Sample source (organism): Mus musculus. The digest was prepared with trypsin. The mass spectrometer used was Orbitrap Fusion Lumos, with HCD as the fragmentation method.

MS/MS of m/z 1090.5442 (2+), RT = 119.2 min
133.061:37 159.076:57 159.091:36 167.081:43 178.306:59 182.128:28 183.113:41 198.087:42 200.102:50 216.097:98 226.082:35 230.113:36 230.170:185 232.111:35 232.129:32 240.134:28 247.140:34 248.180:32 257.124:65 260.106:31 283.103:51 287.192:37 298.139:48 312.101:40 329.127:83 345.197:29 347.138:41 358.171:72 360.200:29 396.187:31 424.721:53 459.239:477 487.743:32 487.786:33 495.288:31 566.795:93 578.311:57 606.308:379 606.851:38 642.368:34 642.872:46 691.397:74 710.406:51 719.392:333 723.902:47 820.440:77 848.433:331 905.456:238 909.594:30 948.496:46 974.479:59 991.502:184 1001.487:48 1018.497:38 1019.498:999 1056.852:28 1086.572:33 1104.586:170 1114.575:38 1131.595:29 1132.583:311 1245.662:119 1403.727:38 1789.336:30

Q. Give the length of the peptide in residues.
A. The peptide is 19 residues long.

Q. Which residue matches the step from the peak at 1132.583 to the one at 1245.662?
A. Between the peaks lies a gap of 113.079, matching leucine or isoleucine (L/I), for which the residue mass is 113.084.

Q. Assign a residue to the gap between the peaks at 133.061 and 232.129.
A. A residue mass of 99.068, that of valine (V), matches the observed gap of 99.068.

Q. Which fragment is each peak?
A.
  133.061 y(1)+
  232.129 y(2)+
  287.192 b(1)+
  459.239 b(3)+
  606.308 b(4)+
  719.392 b(5)+
  848.433 b(6)+
  905.456 b(7)+
  1019.498 b(8)+
  1132.583 b(9)+
  1245.662 b(10)+
  1403.727 b(12)+
  1001.487 b(8)-H2O+
  1114.575 b(9)-H2O+
  578.311 a(4)+
  691.397 a(5)+
  820.440 a(6)+
  991.502 a(8)+
  1104.586 a(9)+
  159.076 internal TG
  198.087 internal SQ-H2O
  200.102 internal AQ
  216.097 internal SQ
  230.113 internal TGA
  232.111 internal QM-CO
  257.124 internal GAQ
  260.106 internal QM
  329.127 internal QMS-H2O
  347.138 internal QMS
  358.171 internal TGAQ
  230.170 tag ion

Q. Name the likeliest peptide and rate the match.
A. [TMT6plex]-GGDFLEGNIITGAQMSQVN
Confidence in the match: 99%

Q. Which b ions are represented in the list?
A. b1, b3, b4, b5, b6, b7, b8, b9, b10 and b12.